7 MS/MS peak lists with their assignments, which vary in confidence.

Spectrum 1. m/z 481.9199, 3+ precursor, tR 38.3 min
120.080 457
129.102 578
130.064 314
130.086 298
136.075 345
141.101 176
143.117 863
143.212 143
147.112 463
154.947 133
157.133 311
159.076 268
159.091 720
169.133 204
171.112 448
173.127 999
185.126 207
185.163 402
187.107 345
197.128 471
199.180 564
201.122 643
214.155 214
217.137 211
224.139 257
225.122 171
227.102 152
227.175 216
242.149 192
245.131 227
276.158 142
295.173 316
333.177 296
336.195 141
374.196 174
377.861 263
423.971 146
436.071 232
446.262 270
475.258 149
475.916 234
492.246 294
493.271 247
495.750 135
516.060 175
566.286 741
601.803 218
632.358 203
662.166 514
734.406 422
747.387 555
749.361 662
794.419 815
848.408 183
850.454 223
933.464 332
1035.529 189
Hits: {"QLAPTWDK(+58.01)LGEK": "likely, 75%"}
What each peak is:
120.080 457 ?
129.102 578 y1-H2O
130.064 314 ?
130.086 298 y1-NH3
136.075 345 ?
141.101 176 ?
143.117 863 ?
143.212 143 ?
147.112 463 y1
154.947 133 ?
157.133 311 ?
159.076 268 ?
159.091 720 W immonium
169.133 204 ?
171.112 448 ?
173.127 999 ?
185.126 207 ?
185.163 402 ?
187.107 345 ?
197.128 471 ?
199.180 564 ?
201.122 643 ?
214.155 214 a2
217.137 211 ?
224.139 257 b2-H2O
225.122 171 b2-NH3
227.102 152 ?
227.175 216 ?
242.149 192 b2
245.131 227 ?
276.158 142 y2
295.173 316 b3-H2O
333.177 296 y3
336.195 141 ?
374.196 174 y6++
377.861 263 y9+++
423.971 146 ?
436.071 232 ?
446.262 270 y4
475.258 149 ?
475.916 234 p-H2O+++
492.246 294 ?
493.271 247 b5-H2O
495.750 135 ?
516.060 175 ?
566.286 741 y9++
601.803 218 y10++
632.358 203 y5
662.166 514 ?
734.406 422 ?
747.387 555 y6
749.361 662 ?
794.419 815 ?
848.408 183 ?
850.454 223 ?
933.464 332 y7
1035.529 189 ?

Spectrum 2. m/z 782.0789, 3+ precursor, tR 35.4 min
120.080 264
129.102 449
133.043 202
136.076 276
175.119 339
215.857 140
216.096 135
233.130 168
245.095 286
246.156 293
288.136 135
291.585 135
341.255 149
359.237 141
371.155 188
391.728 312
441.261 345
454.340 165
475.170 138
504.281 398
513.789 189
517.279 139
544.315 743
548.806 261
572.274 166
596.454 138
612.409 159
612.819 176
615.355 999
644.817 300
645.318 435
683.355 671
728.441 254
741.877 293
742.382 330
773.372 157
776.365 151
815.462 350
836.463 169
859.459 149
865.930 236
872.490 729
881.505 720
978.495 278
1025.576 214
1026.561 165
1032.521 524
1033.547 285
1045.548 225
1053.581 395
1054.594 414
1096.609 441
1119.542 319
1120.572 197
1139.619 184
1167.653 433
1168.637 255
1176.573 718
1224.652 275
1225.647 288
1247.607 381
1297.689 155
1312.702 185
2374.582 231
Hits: {"SRPQTIVVSGAAGSC(+57.02)GSLAGQIAR at M+1": "confident, 99%"}
Modified residues: carbamidomethylation on C15; Matched intensity: 51%
What each peak is:
120.080 264 ?
129.102 449 ?
133.043 202 C(cam) immonium
136.076 276 ?
175.119 339 y1
215.857 140 ?
216.096 135 int. SGA
233.130 168 ?
245.095 286 ?
246.156 293 y2
288.136 135 ?
291.585 135 ?
341.255 149 ?
359.237 141 y3
371.155 188 ?
391.728 312 b7++
441.261 345 b8++
454.340 165 ?
475.170 138 ?
504.281 398 b10-H2O++
513.789 189 ?
517.279 139 ?
544.315 743 y5
548.806 261 b11++
572.274 166 ?
596.454 138 ?
612.409 159 ?
612.819 176 ?
615.355 999 y6
644.817 300 ?
645.318 435 ?
683.355 671 ?
728.441 254 y7
741.877 293 ?
742.382 330 ?
773.372 157 ?
776.365 151 ?
815.462 350 y8
836.463 169 ?
859.459 149 ?
865.930 236 ?
872.490 729 y9
881.505 720 b8
978.495 278 ?
1025.576 214 b10
1026.561 165 ?
1032.521 524 y10
1033.547 285 ?
1045.548 225 ?
1053.581 395 ?
1054.594 414 ?
1096.609 441 b11
1119.542 319 y11
1120.572 197 ?
1139.619 184 ?
1167.653 433 b12
1168.637 255 ?
1176.573 718 y12
1224.652 275 b13
1225.647 288 b13 M+1
1247.607 381 y13
1297.689 155 ?
1312.702 185 ?
2374.582 231 ?

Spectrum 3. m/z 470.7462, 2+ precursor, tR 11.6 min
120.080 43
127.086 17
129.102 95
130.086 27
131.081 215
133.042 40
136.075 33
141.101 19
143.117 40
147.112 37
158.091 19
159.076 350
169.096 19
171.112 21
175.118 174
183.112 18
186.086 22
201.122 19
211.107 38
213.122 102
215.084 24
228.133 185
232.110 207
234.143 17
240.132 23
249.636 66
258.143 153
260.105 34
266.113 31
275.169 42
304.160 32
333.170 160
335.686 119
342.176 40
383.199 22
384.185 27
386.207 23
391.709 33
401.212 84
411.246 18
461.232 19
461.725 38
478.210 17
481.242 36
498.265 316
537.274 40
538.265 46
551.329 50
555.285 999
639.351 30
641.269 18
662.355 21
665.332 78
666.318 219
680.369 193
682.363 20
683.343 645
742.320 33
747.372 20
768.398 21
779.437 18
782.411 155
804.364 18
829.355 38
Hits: {"C(+57.02)VETFKR at M+1": "possible, 60%"}
What each peak is:
120.080 43 F immonium
127.086 17 ?
129.102 95 ?
130.086 27 ?
131.081 215 ?
133.042 40 a1
136.075 33 ?
141.101 19 ?
143.117 40 ?
147.112 37 ?
158.091 19 y1-NH3
159.076 350 ?
169.096 19 ?
171.112 21 ?
175.118 174 y1
183.112 18 ?
186.086 22 ?
201.122 19 ?
211.107 38 ?
213.122 102 ?
215.084 24 ?
228.133 185 ?
232.110 207 a2
234.143 17 ?
240.132 23 ?
249.636 66 ?
258.143 153 ?
260.105 34 b2
266.113 31 ?
275.169 42 ?
304.160 32 ?
333.170 160 ?
335.686 119 ?
342.176 40 ?
383.199 22 ?
384.185 27 ?
386.207 23 ?
391.709 33 ?
401.212 84 ?
411.246 18 ?
461.232 19 p-H2O++
461.725 38 p-NH3++
478.210 17 ?
481.242 36 ?
498.265 316 ?
537.274 40 ?
538.265 46 ?
551.329 50 y4
555.285 999 ?
639.351 30 ?
641.269 18 ?
662.355 21 y5-H2O
665.332 78 ?
666.318 219 ?
680.369 193 y5
682.363 20 ?
683.343 645 ?
742.320 33 ?
747.372 20 ?
768.398 21 ?
779.437 18 y6
782.411 155 ?
804.364 18 ?
829.355 38 ?

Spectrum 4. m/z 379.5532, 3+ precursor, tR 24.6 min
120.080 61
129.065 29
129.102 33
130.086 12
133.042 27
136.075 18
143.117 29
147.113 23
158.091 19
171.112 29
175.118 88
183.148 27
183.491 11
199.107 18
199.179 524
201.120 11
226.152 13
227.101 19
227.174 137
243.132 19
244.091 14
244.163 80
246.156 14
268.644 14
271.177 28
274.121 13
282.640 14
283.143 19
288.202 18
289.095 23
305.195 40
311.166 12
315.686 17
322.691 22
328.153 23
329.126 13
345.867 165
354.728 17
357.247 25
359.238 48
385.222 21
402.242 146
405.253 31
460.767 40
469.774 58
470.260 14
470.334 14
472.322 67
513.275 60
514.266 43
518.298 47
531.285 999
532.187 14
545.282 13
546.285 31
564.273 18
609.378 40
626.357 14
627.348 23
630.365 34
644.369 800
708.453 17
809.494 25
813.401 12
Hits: {"TPETVHLIAR": "probable, 90%"}
Modified residues: none; Matched intensity: 18%
What each peak is:
120.080 61 ?
129.065 29 ?
129.102 33 ?
130.086 12 ?
133.042 27 ?
136.075 18 ?
143.117 29 ?
147.113 23 ?
158.091 19 y1-NH3
171.112 29 a2
175.118 88 y1
183.148 27 ?
183.491 11 ?
199.107 18 b2
199.179 524 ?
201.120 11 ?
226.152 13 ?
227.101 19 ?
227.174 137 ?
243.132 19 ?
244.091 14 ?
244.163 80 ?
246.156 14 y2
268.644 14 ?
271.177 28 ?
274.121 13 ?
282.640 14 ?
283.143 19 ?
288.202 18 ?
289.095 23 ?
305.195 40 y5++
311.166 12 ?
315.686 17 ?
322.691 22 ?
328.153 23 b3
329.126 13 ?
345.867 165 y9+++
354.728 17 y6++
357.247 25 ?
359.238 48 y3
385.222 21 ?
402.242 146 ?
405.253 31 y7++
460.767 40 y8-H2O++
469.774 58 y8++
470.260 14 ?
470.334 14 ?
472.322 67 y4
513.275 60 ?
514.266 43 ?
518.298 47 y9++
531.285 999 ?
532.187 14 ?
545.282 13 ?
546.285 31 ?
564.273 18 ?
609.378 40 y5
626.357 14 ?
627.348 23 ?
630.365 34 ?
644.369 800 ?
708.453 17 y6
809.494 25 y7
813.401 12 ?

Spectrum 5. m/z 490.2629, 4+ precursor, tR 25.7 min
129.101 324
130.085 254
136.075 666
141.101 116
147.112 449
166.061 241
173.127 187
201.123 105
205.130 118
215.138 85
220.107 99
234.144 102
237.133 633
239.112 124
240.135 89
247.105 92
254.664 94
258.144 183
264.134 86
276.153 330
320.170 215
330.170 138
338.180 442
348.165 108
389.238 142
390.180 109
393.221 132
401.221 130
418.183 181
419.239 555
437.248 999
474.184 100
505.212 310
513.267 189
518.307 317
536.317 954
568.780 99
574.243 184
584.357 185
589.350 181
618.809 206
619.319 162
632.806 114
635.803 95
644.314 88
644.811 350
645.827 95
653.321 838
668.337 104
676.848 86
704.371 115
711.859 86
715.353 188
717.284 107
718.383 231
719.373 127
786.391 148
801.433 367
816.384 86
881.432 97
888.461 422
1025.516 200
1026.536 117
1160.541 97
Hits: {"VHTVVVST(-18.01)QHSPDVTLEK": "probable, 85%"}
Modified residues: dehydration on T8; Matched intensity: 64%
What each peak is:
129.101 324 y1-H2O
130.085 254 y1-NH3
136.075 666 ?
141.101 116 ?
147.112 449 y1
166.061 241 ?
173.127 187 int. TV-CO
201.123 105 int. TV
205.130 118 ?
215.138 85 int. TL
220.107 99 ?
234.144 102 ?
237.133 633 b2
239.112 124 int. HT
240.135 89 ?
247.105 92 ?
254.664 94 ?
258.144 183 y2-H2O
264.134 86 ?
276.153 330 y2
320.170 215 b3-H2O
330.170 138 ?
338.180 442 b3
348.165 108 ?
389.238 142 y3
390.180 109 ?
393.221 132 ?
401.221 130 y7++
418.183 181 ?
419.239 555 b4-H2O
437.248 999 b4
474.184 100 ?
505.212 310 ?
513.267 189 y9++
518.307 317 b5-H2O
536.317 954 b5
568.780 99 y10-NH3++
574.243 184 ?
584.357 185 ?
589.350 181 y5
618.809 206 y11++
619.319 162 b12-NH3++
632.806 114 ?
635.803 95 ?
644.314 88 ?
644.811 350 ?
645.827 95 ?
653.321 838 y12-H2O++
668.337 104 ?
676.848 86 ?
704.371 115 y6
711.859 86 y13++
715.353 188 ?
717.284 107 ?
718.383 231 ?
719.373 127 ?
786.391 148 ?
801.433 367 y7
816.384 86 ?
881.432 97 ?
888.461 422 y8
1025.516 200 y9
1026.536 117 ?
1160.541 97 ?

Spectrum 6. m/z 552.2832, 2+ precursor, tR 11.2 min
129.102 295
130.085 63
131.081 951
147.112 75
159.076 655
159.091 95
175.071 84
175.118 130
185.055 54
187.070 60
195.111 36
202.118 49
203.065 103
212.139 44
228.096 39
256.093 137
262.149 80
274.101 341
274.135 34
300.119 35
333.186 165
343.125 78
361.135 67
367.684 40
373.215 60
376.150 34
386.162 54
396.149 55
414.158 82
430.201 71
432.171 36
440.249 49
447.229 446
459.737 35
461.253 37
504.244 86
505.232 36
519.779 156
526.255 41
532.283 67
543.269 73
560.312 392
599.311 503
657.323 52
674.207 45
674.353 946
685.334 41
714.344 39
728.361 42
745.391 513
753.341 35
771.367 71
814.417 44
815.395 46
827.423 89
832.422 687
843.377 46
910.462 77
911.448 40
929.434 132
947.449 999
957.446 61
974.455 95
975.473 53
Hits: {"KM(+15.99)LDPEPTR at M+1": "probable, 90%"}
Modified residues: oxidation on M2; Matched intensity: 14%
What each peak is:
129.102 295 ?
130.085 63 ?
131.081 951 ?
147.112 75 ?
159.076 655 ?
159.091 95 ?
175.071 84 ?
175.118 130 y1
185.055 54 ?
187.070 60 ?
195.111 36 ?
202.118 49 ?
203.065 103 ?
212.139 44 b2-CH4SO
228.096 39 ?
256.093 137 ?
262.149 80 ?
274.101 341 ?
274.135 34 ?
300.119 35 ?
333.186 165 ?
343.125 78 ?
361.135 67 ?
367.684 40 ?
373.215 60 y3
376.150 34 ?
386.162 54 ?
396.149 55 ?
414.158 82 ?
430.201 71 ?
432.171 36 ?
440.249 49 b4-CH4SO
447.229 446 ?
459.737 35 ?
461.253 37 ?
504.244 86 b4
505.232 36 ?
519.779 156 p-CH4SO++
526.255 41 ?
532.283 67 ?
543.269 73 p-NH3++
560.312 392 ?
599.311 503 y5
657.323 52 ?
674.207 45 ?
674.353 946 ?
685.334 41 ?
714.344 39 y6
728.361 42 ?
745.391 513 ?
753.341 35 ?
771.367 71 ?
814.417 44 ?
815.395 46 ?
827.423 89 y7
832.422 687 ?
843.377 46 ?
910.462 77 y8-CH4SO
911.448 40 ?
929.434 132 ?
947.449 999 ?
957.446 61 ?
974.455 95 y8
975.473 53 ?

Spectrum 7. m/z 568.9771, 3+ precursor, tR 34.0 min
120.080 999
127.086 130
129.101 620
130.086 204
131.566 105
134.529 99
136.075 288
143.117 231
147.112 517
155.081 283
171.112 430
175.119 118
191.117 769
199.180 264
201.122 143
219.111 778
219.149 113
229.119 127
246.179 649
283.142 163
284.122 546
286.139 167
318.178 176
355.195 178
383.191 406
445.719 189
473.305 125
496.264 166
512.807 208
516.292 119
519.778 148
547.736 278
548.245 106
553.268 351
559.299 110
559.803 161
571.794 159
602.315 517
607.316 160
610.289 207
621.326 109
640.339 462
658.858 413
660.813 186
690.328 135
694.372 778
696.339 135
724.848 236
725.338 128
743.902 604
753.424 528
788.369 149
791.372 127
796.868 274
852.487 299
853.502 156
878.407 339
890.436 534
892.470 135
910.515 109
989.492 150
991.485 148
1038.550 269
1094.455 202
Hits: {"AFVAIGDHAGH(+57.02)VGLGVK": "unlikely, 35%", "AFVAIGDH(+57.02)AGHVGLGVK": "unlikely, 30%", "AFVAIGD(+57.02)HAGHVGLGVK": "unlikely, 5%"}
The fragments leave the site open.
What each peak is for the leading candidate:
120.080 999 F immonium
127.086 130 ?
129.101 620 y1-H2O
130.086 204 y1-NH3
131.566 105 ?
134.529 99 ?
136.075 288 ?
143.117 231 ?
147.112 517 y1
155.081 283 ?
171.112 430 ?
175.119 118 ?
191.117 769 a2
199.180 264 ?
201.122 143 ?
219.111 778 b2
219.149 113 ?
229.119 127 ?
246.179 649 y2
283.142 163 ?
284.122 546 ?
286.139 167 int. IGD
318.178 176 b3
355.195 178 ?
383.191 406 ?
445.719 189 ?
473.305 125 y5
496.264 166 ?
512.807 208 ?
516.292 119 y10++
519.778 148 ?
547.736 278 ?
548.245 106 ?
553.268 351 ?
559.299 110 ?
559.803 161 ?
571.794 159 ?
602.315 517 y12++
607.316 160 ?
610.289 207 ?
621.326 109 ?
640.339 462 ?
658.858 413 y13++
660.813 186 ?
690.328 135 ?
694.372 778 y14++
696.339 135 ?
724.848 236 ?
725.338 128 ?
743.902 604 y15++
753.424 528 ?
788.369 149 ?
791.372 127 ?
796.868 274 ?
852.487 299 ?
853.502 156 ?
878.407 339 ?
890.436 534 ?
892.470 135 ?
910.515 109 ?
989.492 150 ?
991.485 148 ?
1038.550 269 ?
1094.455 202 ?

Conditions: Species of origin: Caenorhabditis elegans. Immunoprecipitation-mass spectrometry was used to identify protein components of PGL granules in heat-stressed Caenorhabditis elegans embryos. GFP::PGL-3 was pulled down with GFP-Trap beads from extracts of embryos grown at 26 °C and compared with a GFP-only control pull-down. Recorded for this sample: material: embryos; treatment: heat stress (26 °C); extract: GFP-Trap immunoprecipitation. Protease for the digest: trypsin. Mass spectrometer: Orbitrap Exploris 480. Fragmentation method: HCD.